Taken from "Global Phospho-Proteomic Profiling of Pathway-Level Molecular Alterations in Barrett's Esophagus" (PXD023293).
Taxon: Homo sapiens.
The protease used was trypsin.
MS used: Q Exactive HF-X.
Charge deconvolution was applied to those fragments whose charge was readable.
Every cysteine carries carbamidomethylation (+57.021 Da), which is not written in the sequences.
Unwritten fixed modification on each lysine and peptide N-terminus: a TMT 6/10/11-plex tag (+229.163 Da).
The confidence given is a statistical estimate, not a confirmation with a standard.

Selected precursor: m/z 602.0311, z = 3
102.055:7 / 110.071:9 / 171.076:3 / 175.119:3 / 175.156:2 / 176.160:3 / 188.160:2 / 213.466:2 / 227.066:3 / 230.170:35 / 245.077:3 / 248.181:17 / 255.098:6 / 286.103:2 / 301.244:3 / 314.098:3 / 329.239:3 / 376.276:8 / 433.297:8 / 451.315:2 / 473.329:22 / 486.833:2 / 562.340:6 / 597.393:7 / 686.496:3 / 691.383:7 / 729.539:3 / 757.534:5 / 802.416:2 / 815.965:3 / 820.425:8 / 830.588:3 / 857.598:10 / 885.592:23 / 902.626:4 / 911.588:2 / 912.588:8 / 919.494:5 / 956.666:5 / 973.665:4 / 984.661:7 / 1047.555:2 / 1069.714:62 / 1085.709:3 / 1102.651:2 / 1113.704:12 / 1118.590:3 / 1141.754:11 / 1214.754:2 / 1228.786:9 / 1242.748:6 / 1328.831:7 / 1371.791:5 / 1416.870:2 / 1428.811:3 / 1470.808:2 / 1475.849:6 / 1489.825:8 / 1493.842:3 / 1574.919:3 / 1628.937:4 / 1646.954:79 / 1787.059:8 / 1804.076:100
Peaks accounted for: 376.276 y1+ +K, 433.297 y2+ +G, 562.340 y3+ +E, 691.383 y4+ +E, 820.425 y5+ +E, 919.494 y6+ +V, 1047.555 y7+ +Q, 1118.590 y8+ +A, 1475.849 y9+ +K, 329.239 b1+ +V, 686.496 b2+ +K, 757.534 b3+ +A, 885.592 b4+ +Q, 984.661 b5+ +V, 1113.704 b6+ +E, 1242.748 b7+ +E, 1371.791 b8+ +E, 1428.811 b9+ +G, 802.416 y5-H2O+, 301.244 a1+, 729.539 a3+, 857.598 a4+, 956.666 a5+, 1085.709 a6+, 1214.754 a7+, 1804.076 parent+, 102.055 Imm-E, 230.170 whole tag
Putative IDs:
  VKAQVEEEGK, 99%
Modifications: only the fixed ones | Chemical formula: C71[13C]12H141N16[15N]3O24 | Monoisotopic mass: 1803.0710 Da | Backbone bonds with an ion: 9 of 9 | Observed mass: 1803.071 Da